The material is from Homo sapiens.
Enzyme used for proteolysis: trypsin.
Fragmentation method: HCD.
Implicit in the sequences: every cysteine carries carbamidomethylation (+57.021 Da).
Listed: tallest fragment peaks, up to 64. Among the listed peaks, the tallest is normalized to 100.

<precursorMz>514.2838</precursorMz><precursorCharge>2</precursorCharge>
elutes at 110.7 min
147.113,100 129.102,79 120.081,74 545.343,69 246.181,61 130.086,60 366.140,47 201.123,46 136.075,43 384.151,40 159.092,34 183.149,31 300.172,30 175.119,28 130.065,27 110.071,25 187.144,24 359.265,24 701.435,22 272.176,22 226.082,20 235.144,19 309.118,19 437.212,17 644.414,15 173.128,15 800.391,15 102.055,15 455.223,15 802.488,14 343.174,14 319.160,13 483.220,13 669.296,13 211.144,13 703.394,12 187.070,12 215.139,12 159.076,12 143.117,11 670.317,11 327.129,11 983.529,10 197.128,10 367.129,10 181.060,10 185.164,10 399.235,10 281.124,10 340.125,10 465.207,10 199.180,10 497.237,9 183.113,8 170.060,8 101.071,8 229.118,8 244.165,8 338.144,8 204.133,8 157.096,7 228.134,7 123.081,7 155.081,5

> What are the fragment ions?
[(147.113, "y1"), (246.181, "y2"), (359.265, "y3"), (545.343, "y4"), (644.414, "y5"), (701.435, "y6"), (802.488, "y7"), (226.082, "b2"), (327.129, "b3"), (384.151, "b4"), (483.220, "b5"), (669.296, "b6"), (129.102, "y1-H2O"), (130.086, "y1-NH3"), (309.118, "b3-H2O"), (366.140, "b4-H2O"), (367.129, "b4-NH3"), (465.207, "b5-H2O"), (455.223, "a5"), (157.096, "internal GV"), (159.076, "internal TG"), (272.176, "internal WL-CO"), (300.172, "internal WL"), (343.174, "internal GVW"), (101.071, "imm(Q)"), (159.092, "imm(W)")]

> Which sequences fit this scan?
(-17.03)-QNTGVWLVK
Est. probability: 99%

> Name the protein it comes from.
General transcription factor IIF subunit 2 (GTF2F2, P13984), residues 14 to 22.

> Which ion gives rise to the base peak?
Ion: y1. m/z: 147.113. Corresponds to the last residue (K), charge 1+.

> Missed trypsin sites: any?
Missed sites: 0.